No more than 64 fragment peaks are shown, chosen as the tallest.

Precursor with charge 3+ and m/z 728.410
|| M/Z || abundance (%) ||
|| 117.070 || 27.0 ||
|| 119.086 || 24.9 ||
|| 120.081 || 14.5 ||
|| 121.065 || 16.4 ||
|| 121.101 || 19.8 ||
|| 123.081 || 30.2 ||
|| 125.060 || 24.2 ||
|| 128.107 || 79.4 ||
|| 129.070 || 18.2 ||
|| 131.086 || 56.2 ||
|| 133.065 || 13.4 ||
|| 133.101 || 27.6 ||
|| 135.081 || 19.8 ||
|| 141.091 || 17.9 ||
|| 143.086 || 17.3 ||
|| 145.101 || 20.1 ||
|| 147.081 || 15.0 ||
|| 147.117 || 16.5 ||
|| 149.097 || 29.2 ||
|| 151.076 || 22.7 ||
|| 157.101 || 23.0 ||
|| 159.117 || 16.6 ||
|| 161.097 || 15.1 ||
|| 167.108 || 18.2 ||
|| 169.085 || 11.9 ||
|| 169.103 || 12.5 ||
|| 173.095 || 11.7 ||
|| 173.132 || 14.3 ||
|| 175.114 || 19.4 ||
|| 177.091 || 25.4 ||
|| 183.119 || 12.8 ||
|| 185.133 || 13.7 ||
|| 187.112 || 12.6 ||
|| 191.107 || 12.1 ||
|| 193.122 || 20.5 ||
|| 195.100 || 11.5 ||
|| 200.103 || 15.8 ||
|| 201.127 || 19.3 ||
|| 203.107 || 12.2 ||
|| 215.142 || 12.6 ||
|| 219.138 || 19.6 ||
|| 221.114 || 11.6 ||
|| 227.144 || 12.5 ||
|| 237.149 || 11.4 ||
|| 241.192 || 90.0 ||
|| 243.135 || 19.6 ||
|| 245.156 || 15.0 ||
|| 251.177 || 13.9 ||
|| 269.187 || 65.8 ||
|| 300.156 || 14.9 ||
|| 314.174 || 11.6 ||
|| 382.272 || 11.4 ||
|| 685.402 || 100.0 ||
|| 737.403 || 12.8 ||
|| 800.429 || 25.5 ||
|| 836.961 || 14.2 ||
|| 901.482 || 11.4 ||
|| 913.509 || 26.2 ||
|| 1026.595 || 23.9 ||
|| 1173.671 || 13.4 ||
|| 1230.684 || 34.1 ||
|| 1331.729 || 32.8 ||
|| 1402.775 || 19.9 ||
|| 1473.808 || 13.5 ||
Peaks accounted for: 120.081 = Imm-F, 128.107 = a1+, 200.103 = internal AQ, 215.142 = internal LE-CO, 241.192 = a2+, 243.135 = internal LE, 251.177 = b2-H2O+, 269.187 = b2+, 314.174 = internal LEA, 382.272 = b3+, 685.402 = y6+, 737.403 = y14++, 800.429 = y7+, 836.961 = y16++, 901.482 = y17++, 913.509 = y8+, 1026.595 = y9+, 1173.671 = y10+, 1230.684 = y11+, 1331.729 = y12+, 1402.775 = y13+, 1473.808 = y14+
What it could be:
- [+42.0106]-LLLEAQAATGFLLDPVKGER, 65%
Measured neutral mass: 2182.208 Da

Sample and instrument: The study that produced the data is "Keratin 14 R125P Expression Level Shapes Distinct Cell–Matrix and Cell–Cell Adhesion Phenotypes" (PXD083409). Species of origin: Homo sapiens. Conditions of this sample: material: integrin adhesion complexes from keratinocytes; time: 72 h culture; extract: DTBP-crosslinked integrin adhesion complex isolation, in-gel trypsin digestion. Protein digestion was performed with trypsin. Data were collected on Q Exactive HF.